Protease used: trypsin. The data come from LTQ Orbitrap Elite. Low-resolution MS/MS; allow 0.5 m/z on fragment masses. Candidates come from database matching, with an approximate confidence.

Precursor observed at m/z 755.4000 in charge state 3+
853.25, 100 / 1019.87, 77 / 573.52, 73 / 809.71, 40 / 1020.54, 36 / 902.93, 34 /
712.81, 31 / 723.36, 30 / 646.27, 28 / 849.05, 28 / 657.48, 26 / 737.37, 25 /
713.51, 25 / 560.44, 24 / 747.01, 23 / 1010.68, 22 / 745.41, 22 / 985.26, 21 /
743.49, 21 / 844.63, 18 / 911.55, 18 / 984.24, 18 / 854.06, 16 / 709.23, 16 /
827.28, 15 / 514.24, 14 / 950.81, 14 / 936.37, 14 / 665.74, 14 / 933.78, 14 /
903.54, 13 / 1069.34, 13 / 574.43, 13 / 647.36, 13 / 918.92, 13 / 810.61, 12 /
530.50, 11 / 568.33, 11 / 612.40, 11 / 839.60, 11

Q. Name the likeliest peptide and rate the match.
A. IIAYVSGK(+8)PPPTVTWSMNER(+10)
Match confidence: high

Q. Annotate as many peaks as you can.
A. 560.44 -> b5+ | 646.27 -> y5+ | 712.81 -> y12++ | 809.71 -> y14++ | 853.25 -> y15++ | 902.93 -> y16++ | 918.92 -> b17++ | 984.24 -> y17++ | 1019.87 -> y18++

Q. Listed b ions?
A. b5 and b17.

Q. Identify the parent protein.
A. Titin (Ttn, A2ASS6), residues 18333 to 18352.